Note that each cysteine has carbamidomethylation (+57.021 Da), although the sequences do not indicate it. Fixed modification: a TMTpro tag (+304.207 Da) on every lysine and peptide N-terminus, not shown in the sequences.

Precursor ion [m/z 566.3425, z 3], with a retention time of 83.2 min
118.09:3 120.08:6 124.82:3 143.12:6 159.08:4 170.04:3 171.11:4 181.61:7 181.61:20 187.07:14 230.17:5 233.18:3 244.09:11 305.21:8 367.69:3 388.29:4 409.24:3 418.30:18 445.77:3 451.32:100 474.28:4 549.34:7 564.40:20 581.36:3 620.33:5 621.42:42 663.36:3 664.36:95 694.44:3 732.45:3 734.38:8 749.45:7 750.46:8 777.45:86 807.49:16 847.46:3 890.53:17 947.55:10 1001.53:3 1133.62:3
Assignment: LMDLLGEGLK
Certainty: high, 99%
Other contenders: none close
Modifications: only the fixed ones
Calculated monoisotopic mass: 1696.0090 Da
Bond coverage: 9 of 9
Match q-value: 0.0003
Organism: Homo sapiens
Stretches of unproven order: none
Explained peaks:
- y1+, 451.32
- y2+, 564.40
- y3+, 621.42
- y4+, 750.46
- y5+, 807.49
- b1+, 418.30
- b2+, 549.34
- b3+, 664.36
- b4+, 777.45
- b5+, 890.53
- b6+, 947.55
- b8+, 1133.62
- y4-H2O+, 732.45
- a4+, 749.45
- internal-LG-CO, 143.12
- internal-GE-CO, 159.08
- internal-LG, 171.11
- internal-GE, 187.07
- internal-GEG, 244.09
- intact tag, 305.21

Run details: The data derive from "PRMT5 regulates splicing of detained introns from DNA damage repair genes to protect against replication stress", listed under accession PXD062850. The specimen is from Homo sapiens. The protein sample was treated with trypsin for digestion. Spectra were recorded on Orbitrap Eclipse using HCD fragmentation.